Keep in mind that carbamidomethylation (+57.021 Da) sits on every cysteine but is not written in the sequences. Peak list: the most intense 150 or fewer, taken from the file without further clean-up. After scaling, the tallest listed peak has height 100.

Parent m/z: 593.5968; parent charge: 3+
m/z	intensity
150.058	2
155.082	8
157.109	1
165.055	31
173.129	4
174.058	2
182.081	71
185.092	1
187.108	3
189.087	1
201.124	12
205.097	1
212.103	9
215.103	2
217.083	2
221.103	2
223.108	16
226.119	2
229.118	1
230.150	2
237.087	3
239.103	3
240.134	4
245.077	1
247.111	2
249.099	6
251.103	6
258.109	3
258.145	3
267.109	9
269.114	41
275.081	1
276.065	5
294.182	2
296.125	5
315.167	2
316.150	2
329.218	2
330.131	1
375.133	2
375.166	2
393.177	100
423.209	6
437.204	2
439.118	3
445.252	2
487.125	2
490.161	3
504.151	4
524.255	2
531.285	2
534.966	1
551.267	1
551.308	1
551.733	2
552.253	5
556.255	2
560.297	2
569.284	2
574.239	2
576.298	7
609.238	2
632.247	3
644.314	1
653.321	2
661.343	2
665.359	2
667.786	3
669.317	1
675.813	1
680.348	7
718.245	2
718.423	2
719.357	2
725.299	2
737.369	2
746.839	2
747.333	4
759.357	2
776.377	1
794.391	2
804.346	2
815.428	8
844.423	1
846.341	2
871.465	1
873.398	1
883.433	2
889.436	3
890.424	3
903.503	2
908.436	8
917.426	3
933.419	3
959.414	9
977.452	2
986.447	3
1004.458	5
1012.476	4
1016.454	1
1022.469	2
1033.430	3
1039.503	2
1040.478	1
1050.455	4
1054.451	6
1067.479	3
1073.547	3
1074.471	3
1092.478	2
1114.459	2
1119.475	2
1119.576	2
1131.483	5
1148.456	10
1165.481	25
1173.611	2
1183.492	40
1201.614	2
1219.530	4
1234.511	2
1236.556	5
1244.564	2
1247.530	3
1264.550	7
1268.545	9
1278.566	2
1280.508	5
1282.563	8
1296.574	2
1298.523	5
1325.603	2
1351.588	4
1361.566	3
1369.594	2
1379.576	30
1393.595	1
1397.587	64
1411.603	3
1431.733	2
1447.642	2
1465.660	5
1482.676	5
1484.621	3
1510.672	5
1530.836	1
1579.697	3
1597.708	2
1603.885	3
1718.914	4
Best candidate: EHREKGGNCDVDISY
ID confidence: 0.99
Modified residues: only the fixed ones; Elemental formula: C72H111N23O28S; Theoretical neutral mass: 1777.7690 Da; Mass error: -0.2 ppm; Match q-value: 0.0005; Source protein: Tryptophan--tRNA ligase, cytoplasmic (wars-1, G5EDY2); Protein's organism: Caenorhabditis elegans; Termini: one end was not made by the enzyme; Stretches of unproven order: E1-H2, C9-D10
Peak labels:
  173.129 IS-28 internal
  182.081 y(1)
  187.108 DV-28 internal
  201.124 IS internal
  215.103 DV internal
  229.118 DI internal
  230.150 EK-28 internal
  240.134 EK-18 internal
  249.099 b(2)-18
  251.103 y(2)-18
  258.145 EK internal
  267.109 b(2)
  269.114 y(2)
  275.081 NC internal
  276.065 CD internal
  315.167 EKG internal
  316.150 DIS internal
  330.131 DVD internal
  375.133 CDV internal
  423.209 b(3)
  490.161 CDVD internal
  524.255 a(4)
  551.308 HREK internal
  552.253 b(4)
  680.348 b(5)
  719.357 b(6)-18
  737.369 b(6)
  746.839 b(13)-18(2+)
  747.333 b(13)-17(2+)
  776.377 b(7)-18
  794.391 b(7)
  890.424 b(8)-18
  908.436 b(8)
  1050.455 b(9)-18
  1165.481 b(10)-18
  1183.492 b(10)
  1264.550 b(11)-18
  1282.563 b(11)
  1369.594 a(12)
  1379.576 b(12)-18
  1397.587 b(12)
  1482.676 a(13)
  1510.672 b(13)
  1579.697 b(14)-18
  1597.708 b(14)

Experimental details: The sample under study is from Caenorhabditis elegans. The sample: strain: syp-4::ha(ie29); gfp::cosa-1(meIs8); genotype: HA-tagged SYP-4, GFP-tagged COSA-1; material: meiotic nuclei from germline; time: young adult (48 hours after L1); medium: peptone-enriched nematode growth medium with E. coli OP50; treatment: bait: anti-HA antibody (SYP-4::HA); extract: anti-HA immunoprecipitation, in-gel digestion. Protein digestion was performed with chymotrypsin.